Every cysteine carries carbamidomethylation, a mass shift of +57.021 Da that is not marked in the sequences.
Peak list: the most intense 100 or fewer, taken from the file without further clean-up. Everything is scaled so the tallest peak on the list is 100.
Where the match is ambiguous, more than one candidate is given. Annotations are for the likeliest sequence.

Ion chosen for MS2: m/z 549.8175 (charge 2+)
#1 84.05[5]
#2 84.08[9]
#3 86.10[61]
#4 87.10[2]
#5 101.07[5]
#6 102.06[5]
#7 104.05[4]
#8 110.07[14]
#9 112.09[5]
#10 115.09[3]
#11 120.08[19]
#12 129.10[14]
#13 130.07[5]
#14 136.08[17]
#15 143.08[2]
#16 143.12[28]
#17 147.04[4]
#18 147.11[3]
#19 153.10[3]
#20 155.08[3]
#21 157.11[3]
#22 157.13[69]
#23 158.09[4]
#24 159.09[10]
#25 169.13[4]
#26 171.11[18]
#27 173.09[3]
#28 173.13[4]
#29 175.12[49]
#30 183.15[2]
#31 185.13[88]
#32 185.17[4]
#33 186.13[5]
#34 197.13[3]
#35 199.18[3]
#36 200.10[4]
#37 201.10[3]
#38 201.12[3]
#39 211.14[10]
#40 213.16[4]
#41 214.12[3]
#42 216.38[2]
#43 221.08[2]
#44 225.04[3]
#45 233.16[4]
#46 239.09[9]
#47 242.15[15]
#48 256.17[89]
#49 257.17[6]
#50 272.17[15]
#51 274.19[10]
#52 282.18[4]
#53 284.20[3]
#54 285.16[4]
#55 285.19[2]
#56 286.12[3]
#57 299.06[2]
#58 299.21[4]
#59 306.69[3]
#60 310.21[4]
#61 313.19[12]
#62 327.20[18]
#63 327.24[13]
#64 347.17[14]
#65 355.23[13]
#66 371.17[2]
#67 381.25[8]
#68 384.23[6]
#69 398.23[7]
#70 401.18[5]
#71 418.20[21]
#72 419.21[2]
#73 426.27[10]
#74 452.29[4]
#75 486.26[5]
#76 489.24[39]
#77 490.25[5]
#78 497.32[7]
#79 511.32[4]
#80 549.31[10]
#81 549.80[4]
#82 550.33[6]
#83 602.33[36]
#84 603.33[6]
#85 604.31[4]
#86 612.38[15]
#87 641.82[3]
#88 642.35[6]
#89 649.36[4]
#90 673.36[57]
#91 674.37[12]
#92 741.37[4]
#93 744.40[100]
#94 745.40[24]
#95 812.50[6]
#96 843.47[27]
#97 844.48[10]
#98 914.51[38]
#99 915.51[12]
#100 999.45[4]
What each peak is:
175.12 → y1 +R
347.17 → y3 +GD
418.20 → y4 +A
489.24 → y5 +A
602.33 → y6 +L
673.36 → y7 +A
744.40 → y8 +A
843.47 → y9 +V
914.51 → y10 +A
185.13 → b2 +AL
256.17 → b3 +A
355.23 → b4 +V
426.27 → b5 +A
157.11 → y1-H2O
158.09 → y1-NH3
401.18 → y4-NH3
157.13 → a2
327.24 → a4
115.09 → int AA-CO
143.08 → int AA
143.12 → int AV-CO
171.11 → int AV
200.10 → int AAG
242.15 → int AVA
284.20 → int LAV
313.19 → int AVAA
327.20 → int AALA
86.10 → Imm-L/I
112.09 → Imm-R-NH3
87.10 → Imm-L/I M+1
186.13 → b2 M+1
257.17 → b3 M+1
419.21 → y4 M+1
490.25 → y5 M+1
603.33 → y6 M+1
674.37 → y7 M+1
745.40 → y8 M+1
844.48 → y9 M+1
915.51 → y10 M+1
Best hit: ALAVAALAAGDR [99%]
Mods: none
Monoisotopic mass: 1097.6193 Da
Explained intensity: 73%
Bond coverage: 9 of 11
Protein: Putatine short chain dehydrogenase/reductase (FRAAL5375, Q0REU7)
Neutral mass: 1097.620 Da

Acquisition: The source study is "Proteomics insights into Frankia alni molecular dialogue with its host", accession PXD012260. In terms of species, the sample is from Frankia alni ACN14a. Digestion: trypsin. The spectra were recorded on Q Exactive.